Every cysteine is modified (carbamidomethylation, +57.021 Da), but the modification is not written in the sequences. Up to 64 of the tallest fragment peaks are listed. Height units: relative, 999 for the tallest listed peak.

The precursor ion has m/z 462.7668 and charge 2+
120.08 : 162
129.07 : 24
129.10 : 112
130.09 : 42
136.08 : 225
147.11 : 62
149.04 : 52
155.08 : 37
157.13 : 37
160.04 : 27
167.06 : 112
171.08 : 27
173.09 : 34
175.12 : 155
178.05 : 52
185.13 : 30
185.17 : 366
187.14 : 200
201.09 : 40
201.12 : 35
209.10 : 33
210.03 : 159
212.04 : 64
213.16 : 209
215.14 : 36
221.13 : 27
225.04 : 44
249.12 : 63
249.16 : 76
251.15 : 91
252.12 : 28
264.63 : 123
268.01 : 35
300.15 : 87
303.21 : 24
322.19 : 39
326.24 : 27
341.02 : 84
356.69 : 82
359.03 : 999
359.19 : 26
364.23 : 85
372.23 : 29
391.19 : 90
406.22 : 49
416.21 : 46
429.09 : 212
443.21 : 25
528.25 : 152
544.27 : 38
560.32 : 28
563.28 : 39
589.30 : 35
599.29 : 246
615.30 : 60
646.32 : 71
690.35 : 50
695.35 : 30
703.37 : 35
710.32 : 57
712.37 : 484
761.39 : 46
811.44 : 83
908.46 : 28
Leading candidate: IVLAHSER
Confidence in the match: almost certain
Chemical formula: C40H69N13O12 | Error: +0.2 ppm | Share of listed intensity explained: 36% | Backbone bonds with an ion: 6 of 7 | Source protein: NAD(P)H dehydrogenase [quinone] 1 (NQO1, P15559) | Organism: Homo sapiens | Measured neutral mass: 923.519 Da | Peptide ends: one end was not made by the enzyme | Stretches of unproven order: S6-E7
Assignments:
| m/z | ion |
|---|---|
| 175.12 | y1 |
| 185.17 | a2 |
| 213.16 | b2 |
| 264.63 | y4++ |
| 300.15 | y5++ |
| 322.19 | LAH internal |
| 326.24 | b3 |
| 356.69 | y6++ |
| 391.19 | y3 |
| 406.22 | y7++ |
| 528.25 | y4 |
| 599.29 | y5 |
| 695.35 | y6-NH3 |
| 712.37 | y6 |
| 811.44 | y7 |

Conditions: Sample: Homo sapiens. Cleavage enzyme: trypsin. The fragmentation method was HCD, and the measurements were made on Q Exactive HF.